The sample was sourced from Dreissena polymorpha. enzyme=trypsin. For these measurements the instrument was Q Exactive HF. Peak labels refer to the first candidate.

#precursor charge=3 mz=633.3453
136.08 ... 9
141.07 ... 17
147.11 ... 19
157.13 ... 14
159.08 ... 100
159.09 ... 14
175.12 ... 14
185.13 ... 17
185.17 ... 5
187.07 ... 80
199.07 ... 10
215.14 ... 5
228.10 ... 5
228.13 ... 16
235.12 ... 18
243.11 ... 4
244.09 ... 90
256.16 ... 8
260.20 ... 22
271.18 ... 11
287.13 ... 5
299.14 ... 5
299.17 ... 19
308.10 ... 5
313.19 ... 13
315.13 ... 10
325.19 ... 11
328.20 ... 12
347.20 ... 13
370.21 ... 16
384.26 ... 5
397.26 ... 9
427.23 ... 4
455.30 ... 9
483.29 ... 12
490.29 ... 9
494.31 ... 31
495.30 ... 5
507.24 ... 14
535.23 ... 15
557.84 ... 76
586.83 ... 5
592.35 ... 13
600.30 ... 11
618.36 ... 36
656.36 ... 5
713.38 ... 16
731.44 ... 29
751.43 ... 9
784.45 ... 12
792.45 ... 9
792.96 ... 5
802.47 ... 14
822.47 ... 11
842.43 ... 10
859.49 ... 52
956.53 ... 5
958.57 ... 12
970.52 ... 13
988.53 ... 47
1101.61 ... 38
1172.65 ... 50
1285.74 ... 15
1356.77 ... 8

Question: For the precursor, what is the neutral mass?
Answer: Neutral mass = 3 × (m/z − 1.00728) = 1897.014 Da.

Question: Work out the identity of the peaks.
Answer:
147.11 y1
260.20 y2
490.29 y4
802.47 y7
859.49 y8
988.53 y9
1101.61 y10
1172.65 y11
586.83 y11²⁺
1285.74 y12
1356.77 y13
792.45 y16²⁺
187.07 b2
244.09 b3
315.13 b4
784.45 y7-H2O
970.52 y9-H2O
159.08 a2
287.13 a4
157.13 int. LA-CO
185.13 int. LA
228.13 int. GGL
243.11 int. GAGG
256.16 int. ALA
299.17 int. AGGL
313.19 int. PSK
370.21 int. GPSK
656.36 int. PSKTEI

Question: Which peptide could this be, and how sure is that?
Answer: DAGAGGLALAIEGPSKTEIK [confident]

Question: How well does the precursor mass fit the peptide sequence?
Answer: m/z calculated: 633.3458. Resulting error: -0.8 ppm.

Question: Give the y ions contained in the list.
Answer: y1, y2, y4, y7, y8, y9, y10, y11, y12, y13 and y16.

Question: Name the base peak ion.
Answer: The ion at m/z 159.08 is a2, corresponding to the first 2 residues (DA), charge 1+, minus CO.